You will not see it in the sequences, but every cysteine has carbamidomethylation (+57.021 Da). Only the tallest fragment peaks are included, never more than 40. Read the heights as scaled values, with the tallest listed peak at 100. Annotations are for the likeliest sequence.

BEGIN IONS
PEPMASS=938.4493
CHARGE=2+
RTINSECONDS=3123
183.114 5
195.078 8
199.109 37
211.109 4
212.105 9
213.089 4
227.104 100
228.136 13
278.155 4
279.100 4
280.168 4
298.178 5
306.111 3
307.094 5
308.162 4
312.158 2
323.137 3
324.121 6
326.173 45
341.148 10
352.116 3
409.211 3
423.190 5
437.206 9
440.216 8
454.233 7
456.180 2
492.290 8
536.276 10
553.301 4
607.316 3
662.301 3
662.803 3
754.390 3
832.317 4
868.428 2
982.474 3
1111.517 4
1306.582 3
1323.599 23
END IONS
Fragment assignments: 278.155 y2, 492.290 y4, 607.316 y5, 754.390 y6, 868.428 y7, 982.474 y8, 1111.517 y9, 1323.599 y11, 662.301 y11(2+), 228.136 b2, 454.233 b4, 553.301 b5, 1306.582 y11-NH3, 211.109 b2-NH3, 308.162 b3-NH3, 437.206 b4-NH3, 536.276 b5-NH3, 312.158 int VPD, 323.137 int NPE-H2O, 326.173 int PEV, 341.148 int NPE, 440.216 int NPEV, 456.180 int PDEN, 662.803 y11(2+) 13C
Leading candidate: INPEVPDENNFDTLMK (99%)
Modifications: none
Chemical formula: C81H126N20O29S
Share of listed intensity explained: 47%
Protein: Tectonic-1 (TCTN1, Q2MV58)
Residues: 165-180
Measured neutral mass: 1874.884 Da
Residues the ladder does not order: I1-N2, P3-E4, P6-D7, T13-L14, M15-K16

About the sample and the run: Biological source: Homo sapiens. Which fragmentation method? HCD.